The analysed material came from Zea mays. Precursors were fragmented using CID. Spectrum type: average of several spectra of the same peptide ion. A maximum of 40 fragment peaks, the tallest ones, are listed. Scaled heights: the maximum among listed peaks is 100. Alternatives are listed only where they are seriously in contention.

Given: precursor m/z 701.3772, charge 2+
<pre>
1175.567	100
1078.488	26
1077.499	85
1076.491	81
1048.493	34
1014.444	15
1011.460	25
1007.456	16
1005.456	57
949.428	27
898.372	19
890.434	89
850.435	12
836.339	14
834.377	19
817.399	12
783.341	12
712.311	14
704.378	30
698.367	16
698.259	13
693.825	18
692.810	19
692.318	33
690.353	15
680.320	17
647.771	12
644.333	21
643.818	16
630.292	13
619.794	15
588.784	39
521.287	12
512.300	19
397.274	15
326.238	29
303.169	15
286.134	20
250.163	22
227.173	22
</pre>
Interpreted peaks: 227.173 = b2, 286.134 = internal-VAD, 326.238 = b3, 397.274 = b4, 512.300 = b5, 698.367 = b7, 704.378 = y6, 890.434 = y8, 1005.456 = y9, 1076.491 = y10, 1077.499 = y10 M+1, 1078.488 = y10 M+2, 1175.567 = y11
Likeliest peptide: IIVADGEEDVTIK
How sure: 90%
Other possibilities: none found
PTMs: none
Molecular formula: C61H104N14O23
Theoretical neutral mass: 1400.7399 Da
Explained intensity: 54%
Stretches of unproven order: G6-E7, E8-K13